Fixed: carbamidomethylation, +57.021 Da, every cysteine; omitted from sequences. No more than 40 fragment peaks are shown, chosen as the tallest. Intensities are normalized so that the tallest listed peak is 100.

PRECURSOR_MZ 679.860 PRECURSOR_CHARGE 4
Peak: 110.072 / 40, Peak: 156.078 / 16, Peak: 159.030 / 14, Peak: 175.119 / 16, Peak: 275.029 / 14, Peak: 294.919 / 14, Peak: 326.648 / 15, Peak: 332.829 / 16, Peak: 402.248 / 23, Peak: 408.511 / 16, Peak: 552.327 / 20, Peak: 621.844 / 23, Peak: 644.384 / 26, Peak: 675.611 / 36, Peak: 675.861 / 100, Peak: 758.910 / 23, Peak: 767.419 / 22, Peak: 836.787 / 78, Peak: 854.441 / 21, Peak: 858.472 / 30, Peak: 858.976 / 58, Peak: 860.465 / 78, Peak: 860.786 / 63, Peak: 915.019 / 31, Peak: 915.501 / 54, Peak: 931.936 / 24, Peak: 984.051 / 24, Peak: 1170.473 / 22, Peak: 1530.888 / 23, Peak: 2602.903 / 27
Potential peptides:
  HAGDLQQHLQAMFILLRPEDNIR isolated at M+1 [30%]
  HAGDLQQHLQ[+0.9840]AMFILLRPEDNIR [15%]
  HAGDLQ[+0.9840]QHLQAMFILLRPEDNIR [5%]
  HAGDLQQ[+0.9840]HLQAMFILLRPEDNIR [5%]
Measured neutral mass: 2715.411 Da (M+1 peak)
Ion assignments under the best match: [(175.12, "y1"), (402.25, "y3"), (758.91, "y12 2+"), (858.47, "y14 2+"), (915.02, "y15 2+"), (110.07, "imm(H)"), (858.98, "y14 2+ 13C")]

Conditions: Species: Homo sapiens. The sample was digested using trypsin. Acquired with HCD fragmentation.